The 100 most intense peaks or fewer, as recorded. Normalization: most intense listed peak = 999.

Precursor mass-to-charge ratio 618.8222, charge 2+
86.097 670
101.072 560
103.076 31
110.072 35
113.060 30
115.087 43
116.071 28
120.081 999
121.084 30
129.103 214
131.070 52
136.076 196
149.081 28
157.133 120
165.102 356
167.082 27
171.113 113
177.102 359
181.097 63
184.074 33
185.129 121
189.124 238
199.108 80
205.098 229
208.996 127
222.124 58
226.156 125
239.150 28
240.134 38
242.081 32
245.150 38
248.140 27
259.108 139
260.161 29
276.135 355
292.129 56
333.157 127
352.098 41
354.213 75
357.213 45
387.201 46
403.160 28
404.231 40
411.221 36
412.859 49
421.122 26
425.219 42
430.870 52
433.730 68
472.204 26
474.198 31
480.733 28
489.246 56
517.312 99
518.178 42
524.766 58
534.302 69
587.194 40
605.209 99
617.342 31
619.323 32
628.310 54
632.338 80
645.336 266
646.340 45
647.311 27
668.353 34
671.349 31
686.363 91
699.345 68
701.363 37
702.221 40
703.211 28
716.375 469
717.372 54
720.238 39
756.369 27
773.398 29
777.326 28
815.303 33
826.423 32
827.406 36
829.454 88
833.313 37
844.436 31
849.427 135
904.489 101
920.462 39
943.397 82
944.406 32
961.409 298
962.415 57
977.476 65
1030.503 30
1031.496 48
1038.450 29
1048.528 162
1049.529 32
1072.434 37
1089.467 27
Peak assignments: 189.12 [y2 +LG] | 260.16 [y3 +A] | 904.49 [y8] | 205.10 [b2 +GF] | 333.16 [b3 +Q] | 686.36 [b6 +PKQ] | 849.43 [b7 +Y] | 425.22 [b7++] | 489.25 [b8++ +Q] | 1048.53 [b9 +A] | 524.77 [b9++] | 171.11 [y2-H2O] | 668.35 [b6-H2O] | 480.73 [b8-NH3++] | 1030.50 [b9-H2O] | 1031.50 [b9-NH3] | 177.10 [a2] | 354.21 [QPK internal] | 645.34 [PKQYQ internal] | 716.38 [PKQYQA internal] | 86.10 [Imm-L/I] | 101.07 [Imm-Q] | 120.08 [Imm-F] | 136.08 [Imm-Y] | 121.08 [Imm-F 13C] | 646.34 [PKQYQ internal 13C] | 717.37 [PKQYQA internal 13C] | 1049.53 [b9 13C]
Putative peptide: GFQPKQYQALG (secure, 99%)
Mods: none; Theoretical neutral mass: 1235.6299 Da; Precursor mass error: -0.0 ppm; Explained intensity: 53%; Bonds covered: 6 of 10; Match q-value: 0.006; Measured neutral mass: 1235.630 Da

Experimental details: The specimen is from Arabidopsis thaliana. Sample conditions: material: Leaf; genotype: wild type; treatment: salicylic acid. Proteolysis: trypsin. The peptides were measured on Q Exactive HF.